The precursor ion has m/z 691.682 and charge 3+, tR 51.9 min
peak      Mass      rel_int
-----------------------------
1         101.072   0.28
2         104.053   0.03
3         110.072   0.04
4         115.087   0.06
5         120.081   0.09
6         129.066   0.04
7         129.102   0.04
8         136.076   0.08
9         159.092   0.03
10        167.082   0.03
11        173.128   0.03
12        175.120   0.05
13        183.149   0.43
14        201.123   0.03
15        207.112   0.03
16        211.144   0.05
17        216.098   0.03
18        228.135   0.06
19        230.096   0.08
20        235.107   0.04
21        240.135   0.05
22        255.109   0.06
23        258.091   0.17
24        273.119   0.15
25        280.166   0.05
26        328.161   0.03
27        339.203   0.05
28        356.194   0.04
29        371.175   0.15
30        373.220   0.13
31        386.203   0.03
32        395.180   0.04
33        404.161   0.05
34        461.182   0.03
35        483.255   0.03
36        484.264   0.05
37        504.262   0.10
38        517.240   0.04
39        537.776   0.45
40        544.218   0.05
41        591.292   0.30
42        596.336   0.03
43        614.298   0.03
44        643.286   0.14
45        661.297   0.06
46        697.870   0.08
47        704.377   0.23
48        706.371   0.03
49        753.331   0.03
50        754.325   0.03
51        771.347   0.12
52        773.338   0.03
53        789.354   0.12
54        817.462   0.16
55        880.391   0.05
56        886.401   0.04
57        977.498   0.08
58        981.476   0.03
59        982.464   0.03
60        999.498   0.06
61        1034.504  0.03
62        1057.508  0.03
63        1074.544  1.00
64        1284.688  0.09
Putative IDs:
1. GSQMGTVQPIPC[Carbamidomethyl]LLSMPTR (prob. 0.99)
Mods: carbamidomethylation on C12
Calculated monoisotopic mass: 2072.0217 Da
Share of listed intensity explained: 83%
Taxon: Homo sapiens
Precursor neutral mass: 2072.024 Da
Interpreted peaks:
175.120 → y1
373.220 → y3
504.262 → y4
591.292 → y5
704.377 → y6
817.462 → y7
977.498 → y8
1074.544 → y9
537.776 → y9²⁺
1284.688 → y11
273.119 → b3
404.161 → b4
461.182 → b5
661.297 → b7
789.354 → b8
886.401 → b9
999.498 → b10
356.194 → y3-NH3
1057.508 → y9-NH3
697.870 → y12-H2O²⁺
255.109 → b3-H2O
544.218 → b6-H2O
643.286 → b7-H2O
771.347 → b8-H2O
981.476 → b10-H2O
982.464 → b10-NH3
173.128 → internal TV-CO
183.149 → internal PI-CO
201.123 → internal TV
211.144 → internal PI
216.098 → internal SQ
228.135 → internal VQ
230.096 → internal PC[Carbamidomethyl]-CO
258.091 → internal PC[Carbamidomethyl]
339.203 → internal QPI
371.175 → internal IPC[Carbamidomethyl]
386.203 → internal GTVQ
101.072 → Q immonium
104.053 → M immonium

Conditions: This sample is of Homo sapiens origin. Recorded for this sample: strain: HEK293T; medium: DMEM with 10% fetal calf serum and 2 mM glutamine; method: Q Exactive, HCD, label-free. Digestion: trypsin. Dissociation method: HCD.